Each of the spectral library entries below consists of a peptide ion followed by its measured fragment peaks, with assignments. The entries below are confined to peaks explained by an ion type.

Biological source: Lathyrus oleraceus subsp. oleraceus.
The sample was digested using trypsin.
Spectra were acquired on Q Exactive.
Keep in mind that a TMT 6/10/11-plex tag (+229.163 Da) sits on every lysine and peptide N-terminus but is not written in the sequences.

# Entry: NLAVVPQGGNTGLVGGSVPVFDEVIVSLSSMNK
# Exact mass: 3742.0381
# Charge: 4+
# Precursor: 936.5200
mz, Relative, Ion
1550.822, 3, y12
1262.711, 4, b11-H2O
1207.694, 7, y9
1094.612, 14, y8
995.539, 19, y7
951.588, 7, b7
908.505, 6, y6
795.424, 23, y5
778.400, 2, y5-NH3
726.471, 100, b5
708.392, 18, y4
698.478, 4, a5
687.335, 15, internal-PVFDEV
627.402, 59, b4
621.359, 9, y3
599.411, 3, a4
588.266, 13, internal-PVFDE
555.253, 4, internal-PQGGNT
528.334, 34, b3
491.213, 3, internal-VFDE
490.319, 15, y2
473.293, 2, y2-NH3
459.224, 11, internal-PVFD
457.297, 9, b2
457.230, 1, internal-DEVI
454.205, 4, internal-PQGGN
429.304, 2, a2
392.145, 3, internal-FDE
376.275, 9, y1
344.145, 3, internal-DEV
341.181, 2, internal-GSVP
340.161, 3, internal-PQGG
330.141, 1, internal-GGNT
327.202, 1, internal-GLVG
301.152, 1, internal-VGGS
283.140, 6, internal-PQG
273.119, 2, internal-GNT
263.103, 3, internal-FD
255.109, 1, internal-GNT-H2O
245.077, 2, internal-DE
230.170, 16, cleaved tag
229.118, 1, internal-EV
229.093, 1, internal-GGN
226.118, 7, internal-PQ
216.098, 4, internal-NT
213.160, 1, internal-LV
202.082, 2, internal-GGS
197.128, 10, internal-VP
184.072, 1, internal-GGS-H2O
169.134, 8, internal-VP-CO
120.081, 4, immonium F
Confidence in the match: almost certain

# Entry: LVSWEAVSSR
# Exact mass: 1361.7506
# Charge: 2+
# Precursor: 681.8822
mz, Relative, Ion
1362.759, 31, parent
1020.507, 9, y9
915.516, 7, b6
887.520, 5, a6
844.478, 20, b5
715.429, 10, b4
687.442, 4, a4
529.355, 8, b3
519.289, 8, y5
442.323, 12, b2
343.254, 25, b1
332.157, 5, y3-NH3
315.259, 22, a1
230.170, 100, cleaved tag
175.119, 18, y1
159.092, 5, immonium W
157.108, 2, y1-H2O
112.087, 5, immonium R-NH3
Confidence in the match: almost certain

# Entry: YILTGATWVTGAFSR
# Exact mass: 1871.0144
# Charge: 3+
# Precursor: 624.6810
mz, Relative, Ion
1117.627, 6, b8-H2O
1024.522, 2, y9
949.555, 18, b7
931.546, 23, b7-H2O
923.475, 12, y8
921.562, 4, a7
848.508, 32, b6
820.515, 11, a6
777.471, 50, b5
759.462, 18, b5-H2O
737.394, 40, y7
720.449, 23, b4
719.391, 2, y7-H2O
702.437, 16, b4-H2O
692.456, 3, a4
638.326, 69, y6
621.299, 4, y6-NH3
620.316, 4, y6-H2O
619.402, 45, b3
591.407, 4, a3
537.278, 34, y5
520.253, 2, y5-NH3
506.318, 63, b2
480.258, 6, y4
478.323, 12, a2
409.220, 5, y3
393.233, 50, b1
392.192, 10, y3-NH3
377.183, 2, internal-TGAF
365.238, 13, a1
288.135, 5, internal-TW
262.151, 6, y2
260.140, 9, y5-H2O++
245.124, 13, y2-NH3
235.108, 7, internal-FS
230.170, 54, cleaved tag
230.114, 15, internal-TGA
212.103, 5, internal-TGA-H2O
207.113, 4, internal-FS-CO
201.123, 3, internal-VT
175.119, 18, y1
173.128, 3, internal-VT-CO
159.092, 100, immonium W
159.077, 10, internal-TG
158.092, 10, y1-NH3
136.076, 8, immonium Y
120.081, 33, immonium F
Confidence in the match: almost certain

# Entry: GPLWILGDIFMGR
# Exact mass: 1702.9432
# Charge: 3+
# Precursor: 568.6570
mz, Relative, Ion
908.458, 14, y8
796.493, 14, b5
795.384, 37, y7
768.500, 10, a5
683.407, 93, b4
655.414, 70, a4
623.334, 45, y5
510.250, 19, y4
497.328, 100, b3
469.333, 37, a3
384.246, 7, b2
363.181, 8, y3
287.192, 16, b1
286.139, 30, internal-LGD
279.117, 5, internal-FM
251.121, 10, internal-FM-CO
232.141, 5, y2
230.170, 25, cleaved tag
229.117, 4, internal-DI
201.124, 5, internal-DI-CO
175.119, 15, y1
171.113, 4, internal-LG
158.092, 6, y1-NH3
120.081, 18, immonium F
112.087, 3, immonium R-NH3
Confidence in the match: almost certain